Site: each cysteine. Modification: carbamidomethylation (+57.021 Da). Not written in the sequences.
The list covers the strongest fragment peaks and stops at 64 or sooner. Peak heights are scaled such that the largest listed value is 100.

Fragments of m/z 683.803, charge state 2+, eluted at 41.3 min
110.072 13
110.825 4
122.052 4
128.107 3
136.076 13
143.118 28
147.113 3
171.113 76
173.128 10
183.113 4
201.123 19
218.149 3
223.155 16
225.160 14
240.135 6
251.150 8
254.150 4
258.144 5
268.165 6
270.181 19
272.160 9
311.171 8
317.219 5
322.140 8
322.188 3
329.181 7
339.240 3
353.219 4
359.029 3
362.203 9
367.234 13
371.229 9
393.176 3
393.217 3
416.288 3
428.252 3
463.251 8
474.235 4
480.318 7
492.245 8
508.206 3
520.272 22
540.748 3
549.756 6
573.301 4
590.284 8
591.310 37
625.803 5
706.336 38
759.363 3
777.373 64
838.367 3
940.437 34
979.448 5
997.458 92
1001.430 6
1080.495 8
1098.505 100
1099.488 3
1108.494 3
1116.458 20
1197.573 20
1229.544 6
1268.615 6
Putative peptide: HIDYSNGEEFR
Confidence: 90%
Mods: none | Molecular formula: C59H83N17O21 | Calculated mass: 1365.5949 Da | Matched intensity: 10% | Backbone bonds with an ion: 5 of 10 | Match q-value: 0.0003 | Source protein: Uncharacterized protein (PBR_0146, D8DXW1) | Organism: Segatella baroniae | Precursor neutral mass: 1365.591 Da
Explained peaks:
m/z 110.072: imm H
m/z 136.076: imm Y
m/z 223.155: a2
m/z 251.150: b2
m/z 322.188: y2
m/z 838.367: y7
m/z 1001.430: y8
m/z 1116.458: y9
m/z 1229.544: y10
Apparently also in the isolation window: VAVTGYADAGTGSAK (2+), giving y1 147.113, b2 171.113, y2 218.149, b3 270.181, y4 362.203, b4 371.229, b5 428.252, y5 463.251, y6 520.272, b6 591.310, y8 706.336, b8 777.373, y10 940.437, y11 997.458, y12 1098.505, y13 1197.573, y14 1268.615

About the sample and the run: The sample originates from Segatella baroniae B14. Conditions of this sample: strain: B14; material: cells; medium: M2-B. Enzyme: trypsin. Data were collected with HCD fragmentation on Q Exactive HF.